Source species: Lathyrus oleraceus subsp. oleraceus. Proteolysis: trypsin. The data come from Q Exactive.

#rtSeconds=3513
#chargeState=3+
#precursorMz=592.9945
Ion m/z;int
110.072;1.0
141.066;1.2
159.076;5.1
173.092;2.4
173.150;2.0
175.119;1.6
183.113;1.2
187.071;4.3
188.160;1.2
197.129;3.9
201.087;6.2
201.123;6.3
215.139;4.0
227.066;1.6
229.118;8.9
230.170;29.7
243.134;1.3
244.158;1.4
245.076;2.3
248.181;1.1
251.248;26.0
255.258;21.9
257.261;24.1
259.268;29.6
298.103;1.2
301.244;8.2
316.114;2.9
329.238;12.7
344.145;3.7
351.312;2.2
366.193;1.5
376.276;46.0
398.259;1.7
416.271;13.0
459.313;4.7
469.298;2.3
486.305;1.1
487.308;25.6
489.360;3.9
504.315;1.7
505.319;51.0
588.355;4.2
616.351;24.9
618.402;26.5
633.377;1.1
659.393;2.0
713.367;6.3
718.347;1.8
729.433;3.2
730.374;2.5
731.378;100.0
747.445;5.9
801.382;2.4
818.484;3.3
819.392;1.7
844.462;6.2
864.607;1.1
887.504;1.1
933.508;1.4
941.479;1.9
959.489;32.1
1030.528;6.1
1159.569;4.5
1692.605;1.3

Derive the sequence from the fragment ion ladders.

The precursor is at m/z 592.9945, its charge is 3+, and its neutral mass is 1775.962 Da.

y series, read from the C-terminus, starting from water plus a proton (19.018):
y1 376.276: +357.258 = K(+229.16)
y2 505.319: +129.043 = E
y3 618.402: +113.083 = L/I
y4 747.445: +129.043 = E
y5 818.484: +71.039 = A
y6 933.508: +115.024 = D
MH+ minus the last y ion: 843.46 = a gap (residues unknown)

b fragments, read from the N-terminus, starting with one proton (1.007):
b1 329.238: +328.231 = V with the terminal +229.16
b2 416.271: +87.033 = S
b3 487.308: +71.037 = A
b4 616.351: +129.043 = E
b5 731.378: +115.027 = D
b6 844.462: +113.084 = L/I
b7 959.489: +115.027 = D
b8 1030.528: +71.039 = A
b9 1159.569: +129.041 = E
From the final b ion to the whole peptide (MH+ minus water): 599.39 = a gap (residues unknown)

The matching peptide is [TMT6plex]-VSAEDLDAELEK[TMT6plex]; 1775.956 Da is its calculated mass. The mass differences alone cannot distinguish L from I.

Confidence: 99%
Interpreted peaks: int SA-H2O at 141.066; int SA at 159.076; int AE-CO at 173.092; int DA at 187.071; int AE at 201.087; int DL-CO at 201.123; int EL-CO at 215.139; int ED-H2O at 227.066; int DL at 229.118; whole tag at 230.170; int EL at 243.134; y2-H2O(2+) at 244.158; int ED at 245.076; int AED-H2O at 298.103; a1 at 301.244; int AED at 316.114; b1 at 329.238; int DLD at 344.145; y1 at 376.276; b2-H2O at 398.259; b2 at 416.271; a3 at 459.313; b3-H2O at 469.298; b3 at 487.308; y2 at 505.319; a4 at 588.355; b4 at 616.351; y3 at 618.402; b5-H2O at 713.367; y4-H2O at 729.433; b5 at 731.378; y4 at 747.445; y5 at 818.484; b6 at 844.462; y6 at 933.508; b7-H2O at 941.479; b7 at 959.489; b8 at 1030.528; b9 at 1159.569